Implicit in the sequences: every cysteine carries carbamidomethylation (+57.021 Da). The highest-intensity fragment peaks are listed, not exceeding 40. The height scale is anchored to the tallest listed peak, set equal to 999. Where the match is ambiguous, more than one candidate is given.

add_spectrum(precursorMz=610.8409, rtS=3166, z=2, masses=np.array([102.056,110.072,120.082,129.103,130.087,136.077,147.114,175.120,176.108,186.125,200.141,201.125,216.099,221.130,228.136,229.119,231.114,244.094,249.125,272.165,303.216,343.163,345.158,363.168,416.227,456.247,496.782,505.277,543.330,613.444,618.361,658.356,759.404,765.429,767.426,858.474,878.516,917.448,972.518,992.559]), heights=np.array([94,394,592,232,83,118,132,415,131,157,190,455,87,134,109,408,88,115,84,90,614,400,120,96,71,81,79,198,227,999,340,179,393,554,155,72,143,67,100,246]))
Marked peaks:
* 175.120 = y1 +R
* 303.216 = y2 +K
* 505.277 = y4 +SD
* 618.361 = y5 +I
* 765.429 = y6 +F
* 878.516 = y7 +L
* 992.559 = y8 +N
* 496.782 = y8(2+)
* 229.119 = b2 +VE
* 343.163 = b3 +N
* 456.247 = b4 +L
* 201.125 = a2
* 200.141 = internal NL-28
* 216.099 = internal EN-28
* 228.136 = internal NL
* 244.094 = internal EN
* 102.056 = imm(E)
* 120.082 = imm(F)
Proposed sequence: VENLFISDKR
Confidence: 0.99
Mods: none | Chemical formula: C54H89N15O17 | Monoisotopic mass: 1219.6561 Da | Precursor mass error: +9.1 ppm | Share of listed intensity explained: 55% | From protein: Type I HSP40 co-chaperone (HLJ1, A0A1D8PRI1) | Location: 274-283 | Measured neutral mass: 1219.667 Da

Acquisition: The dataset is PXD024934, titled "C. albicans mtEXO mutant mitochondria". The sample was prepared from Candida albicans. The digestion used trypsin. Spectra were recorded on LTQ Orbitrap Elite using HCD fragmentation.